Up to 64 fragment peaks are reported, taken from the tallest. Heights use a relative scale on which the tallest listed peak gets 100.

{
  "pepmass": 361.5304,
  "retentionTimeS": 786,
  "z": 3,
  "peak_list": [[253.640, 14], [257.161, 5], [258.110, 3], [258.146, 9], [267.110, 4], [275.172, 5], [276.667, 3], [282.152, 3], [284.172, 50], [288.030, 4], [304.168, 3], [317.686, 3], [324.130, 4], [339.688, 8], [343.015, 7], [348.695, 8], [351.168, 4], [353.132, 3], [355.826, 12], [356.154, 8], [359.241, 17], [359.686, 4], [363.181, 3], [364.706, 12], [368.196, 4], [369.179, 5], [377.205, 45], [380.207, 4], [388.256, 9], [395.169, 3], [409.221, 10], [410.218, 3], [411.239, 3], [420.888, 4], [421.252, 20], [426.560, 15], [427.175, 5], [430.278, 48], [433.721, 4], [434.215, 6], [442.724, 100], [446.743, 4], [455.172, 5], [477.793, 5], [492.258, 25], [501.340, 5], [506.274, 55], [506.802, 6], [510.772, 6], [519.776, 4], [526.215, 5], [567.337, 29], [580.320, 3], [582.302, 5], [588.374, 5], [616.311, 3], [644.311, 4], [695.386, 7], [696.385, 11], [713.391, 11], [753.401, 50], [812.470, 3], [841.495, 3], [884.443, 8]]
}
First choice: VVMGEHALAR
How sure: very high
Other contenders: none
PTMs: none
Molecular formula: C46H79N15O13S
Precursor error: -0.8 ppm
Protein match: Potassium efflux system family protein (MXAN_2260, Q1DA42)
Organism: Myxococcus xanthus
Order taken from the database: L8-R10
Ion assignments: 359.241 y_3, 430.278 y_4, 567.337 y_5, 284.172 y_5^2, 696.385 y_6, 348.695 y_6^2, 753.401 y_7, 377.205 y_7^2, 884.443 y_8, 442.724 y_8^2, 492.258 y_9^2, 339.688 y_6-18^2, 368.196 y_7-18^2, 433.721 y_8-18^2, 434.215 y_8-17^2, 410.218 b_8-18^2, 267.110 int EH, 324.130 int GEH, 395.169 int GEHA, 455.172 int MGEH
Probable co-eluting peptide: KHNLSLLQK [z=3] - 275.172 y_2, 380.207 b_3, 388.256 y_3, 501.340 y_4, 580.320 b_5, 588.374 y_5

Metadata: The sample material stems from Myxococcus xanthus DK 1622. Proteins were subjected to digestion with trypsin. The mass spectrometer used was Orbitrap Exploris 480, with HCD as the fragmentation method.